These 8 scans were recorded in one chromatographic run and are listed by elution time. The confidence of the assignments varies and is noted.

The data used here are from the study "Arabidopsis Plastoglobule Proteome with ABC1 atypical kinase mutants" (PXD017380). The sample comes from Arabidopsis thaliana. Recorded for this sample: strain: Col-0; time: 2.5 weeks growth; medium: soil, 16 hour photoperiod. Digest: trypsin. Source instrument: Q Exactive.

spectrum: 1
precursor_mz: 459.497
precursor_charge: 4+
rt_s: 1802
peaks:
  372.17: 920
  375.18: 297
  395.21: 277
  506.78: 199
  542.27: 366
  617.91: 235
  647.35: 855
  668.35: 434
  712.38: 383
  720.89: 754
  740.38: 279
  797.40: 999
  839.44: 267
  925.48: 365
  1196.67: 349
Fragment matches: 668.35 (y4), 797.40 (y5), 925.48 (y6), 647.35 (y10++), 720.89 (y11++), 395.21 (y12++++), 542.27 (b5), 740.38 (b7), 375.18 (y2-H2O), 712.38 (y11-NH3++), 372.17 (int(SHF))
Peptide call: AVSHFPTAVKEFKW(diox)R, high, 85%

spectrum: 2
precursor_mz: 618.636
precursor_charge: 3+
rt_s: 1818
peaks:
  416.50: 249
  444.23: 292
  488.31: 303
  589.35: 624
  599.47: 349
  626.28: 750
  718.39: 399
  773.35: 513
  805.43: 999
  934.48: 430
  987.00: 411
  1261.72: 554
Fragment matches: 488.31 (y4), 589.35 (y5), 718.39 (y6), 805.43 (y7), 934.48 (y8), 626.28 (b6-H2O), 773.35 (b7-H2O)
Peptide call: EADEKAFQESETEVLK isolated at M+1, high, 90%

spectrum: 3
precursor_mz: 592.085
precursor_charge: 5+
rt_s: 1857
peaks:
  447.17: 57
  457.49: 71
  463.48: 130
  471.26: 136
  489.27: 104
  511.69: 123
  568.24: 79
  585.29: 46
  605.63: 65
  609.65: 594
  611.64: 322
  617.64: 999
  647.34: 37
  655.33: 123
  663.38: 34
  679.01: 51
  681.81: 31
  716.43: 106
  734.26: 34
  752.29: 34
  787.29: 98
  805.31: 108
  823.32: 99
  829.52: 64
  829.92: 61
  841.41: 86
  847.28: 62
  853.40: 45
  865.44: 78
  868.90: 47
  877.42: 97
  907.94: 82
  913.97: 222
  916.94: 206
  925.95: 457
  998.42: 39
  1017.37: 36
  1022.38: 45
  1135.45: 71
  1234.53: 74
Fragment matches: none
Peptide call: no confident match

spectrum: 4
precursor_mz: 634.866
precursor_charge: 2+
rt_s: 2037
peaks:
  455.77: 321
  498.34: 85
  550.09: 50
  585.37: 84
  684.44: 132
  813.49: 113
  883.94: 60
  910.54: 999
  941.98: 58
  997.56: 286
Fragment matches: 498.34 (y4), 585.37 (y5), 684.44 (y6), 813.49 (y7), 910.54 (y8), 455.77 (y8++)
Peptide call: ASLSPEVSPLLR, very high, 99%

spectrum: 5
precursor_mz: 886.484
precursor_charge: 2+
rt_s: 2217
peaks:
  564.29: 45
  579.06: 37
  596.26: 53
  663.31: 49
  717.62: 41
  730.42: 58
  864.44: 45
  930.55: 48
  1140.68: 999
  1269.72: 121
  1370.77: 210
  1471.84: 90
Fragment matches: 730.42 (y8), 930.55 (y10), 1140.68 (y12), 1269.72 (y13), 1370.77 (y14)
Peptide call: SAAATTEPLTVLVTGAGGR, high, 90%

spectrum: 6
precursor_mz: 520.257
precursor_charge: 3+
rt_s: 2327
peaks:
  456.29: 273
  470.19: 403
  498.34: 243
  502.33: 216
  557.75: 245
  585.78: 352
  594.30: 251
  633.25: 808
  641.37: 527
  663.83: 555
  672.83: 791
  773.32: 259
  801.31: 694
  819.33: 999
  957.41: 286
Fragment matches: 470.19 (y4), 633.25 (y5), 819.33 (y6), 672.83 (y11++), 456.29 (b4), 641.37 (b6), 801.31 (y6-H2O), 957.41 (y8-H2O), 663.83 (y11-H2O++)
Peptide call: DVKIQGVWYGQLE, carrying an aluminium ion in place of three protons (+23.958 Da) at an undetermined site, low, 45%; DVKIQGVWYGQIE and an aluminium ion in place of three protons (+23.958 Da), position not fixed by the fragments, low, 45%
The I/L forms fit the peaks equally well.

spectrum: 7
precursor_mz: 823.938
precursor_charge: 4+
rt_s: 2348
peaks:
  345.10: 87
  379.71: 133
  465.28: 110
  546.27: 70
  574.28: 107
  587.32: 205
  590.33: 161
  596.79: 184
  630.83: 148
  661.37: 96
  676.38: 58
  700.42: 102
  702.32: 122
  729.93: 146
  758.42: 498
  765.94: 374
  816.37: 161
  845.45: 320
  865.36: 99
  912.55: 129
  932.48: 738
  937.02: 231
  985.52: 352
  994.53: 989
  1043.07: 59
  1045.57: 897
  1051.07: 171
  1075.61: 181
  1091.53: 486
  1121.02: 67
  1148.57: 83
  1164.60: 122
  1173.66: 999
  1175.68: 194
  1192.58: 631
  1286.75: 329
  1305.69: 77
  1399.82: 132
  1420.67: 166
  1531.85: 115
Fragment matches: 590.33 (y5), 661.37 (y6), 758.42 (y7), 379.71 (y7++), 845.45 (y8), 932.48 (y9), 1045.57 (y10), 1173.66 (y11), 1286.75 (y12), 1399.82 (y13), 700.42 (y13++), 765.94 (y14++), 937.02 (y17++), 994.53 (y18++), 1051.07 (y19++), 465.28 (b4), 676.38 (b6), 1091.53 (b10), 546.27 (b10++), 1192.58 (b11), 596.79 (b11++), 1420.67 (b13), 985.52 (y18-H2O++), 816.37 (b15-H2O++)
Peptide call: IITHPNFN(-nh3)GNTLDNDIMLIKLSSPATLNSR, very low, 30%

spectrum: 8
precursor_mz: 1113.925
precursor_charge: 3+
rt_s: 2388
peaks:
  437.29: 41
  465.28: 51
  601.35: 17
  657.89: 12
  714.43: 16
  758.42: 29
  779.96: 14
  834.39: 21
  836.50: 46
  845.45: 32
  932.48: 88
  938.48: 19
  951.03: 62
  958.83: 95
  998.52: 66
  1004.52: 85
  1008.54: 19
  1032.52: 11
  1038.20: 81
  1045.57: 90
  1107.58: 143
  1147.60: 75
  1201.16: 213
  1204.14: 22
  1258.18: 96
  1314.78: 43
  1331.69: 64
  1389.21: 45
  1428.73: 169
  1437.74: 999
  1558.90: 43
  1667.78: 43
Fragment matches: none
Peptide call: unknown